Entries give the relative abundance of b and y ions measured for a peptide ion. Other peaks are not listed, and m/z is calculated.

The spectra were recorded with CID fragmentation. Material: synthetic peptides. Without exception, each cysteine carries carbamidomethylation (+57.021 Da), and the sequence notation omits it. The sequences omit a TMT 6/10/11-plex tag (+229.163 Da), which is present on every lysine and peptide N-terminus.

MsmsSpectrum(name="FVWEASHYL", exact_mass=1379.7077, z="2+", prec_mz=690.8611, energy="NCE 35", peaks=[(295.165, 3.0, "y2"), (377.239, 2.0, "b1"), (432.224, 7.0, "y3"), (476.307, 5.0, "b2"), (519.256, 3.0, "y4"), (543.782, 85.0, "b7^2"), (590.293, 6.0, "y5"), (625.314, 100.0, "b8^2"), (662.386, 5.0, "b3"), (719.336, 1.0, "y6"), (791.429, 16.0, "b4"), (862.466, 19.0, "b5"), (905.415, 2.0, "y7"), (949.498, 43.0, "b6"), (1004.484, 1.0, "y8"), (1086.557, 7.0, "b7")])

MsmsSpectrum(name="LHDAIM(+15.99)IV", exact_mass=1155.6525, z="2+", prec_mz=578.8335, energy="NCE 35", peaks=[(231.170, 1.0, "y2"), (333.692, 2.0, "b4^2"), (378.206, 3.0, "y3"), (390.234, 7.0, "b5^2"), (463.752, 100.0, "b6^2"), (480.313, 1.0, "b2"), (491.290, 2.0, "y4"), (520.294, 37.0, "b7^2"), (595.340, 2.0, "b3"), (666.377, 4.0, "b4"), (779.461, 11.0, "b5"), (926.497, 4.0, "b6")])

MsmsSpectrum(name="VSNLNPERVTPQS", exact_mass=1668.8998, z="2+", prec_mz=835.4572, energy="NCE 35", peaks=[(329.239, 30.8, "b1"), (331.161, 23.1, "y3"), (416.271, 53.9, "b2"), (432.209, 15.4, "y4"), (530.314, 46.1, "b3"), (570.322, 30.8, "b8^2"), (619.856, 15.4, "b9^2"), (643.398, 53.9, "b4"), (670.380, 76.9, "b10^2"), (671.341, 46.1, "y12^2"), (687.378, 84.6, "y6"), (718.907, 15.4, "b11^2"), (757.441, 100.0, "b5"), (782.936, 53.9, "b12^2"), (854.493, 7.7, "b6"), (913.474, 53.9, "y8"), (983.536, 46.1, "b7"), (1027.517, 30.8, "y9"), (1139.637, 7.7, "b8"), (1140.601, 30.8, "y10"), (1238.705, 23.1, "b9"), (1254.644, 15.4, "y11"), (1339.753, 46.1, "b10"), (1341.676, 53.9, "y12")])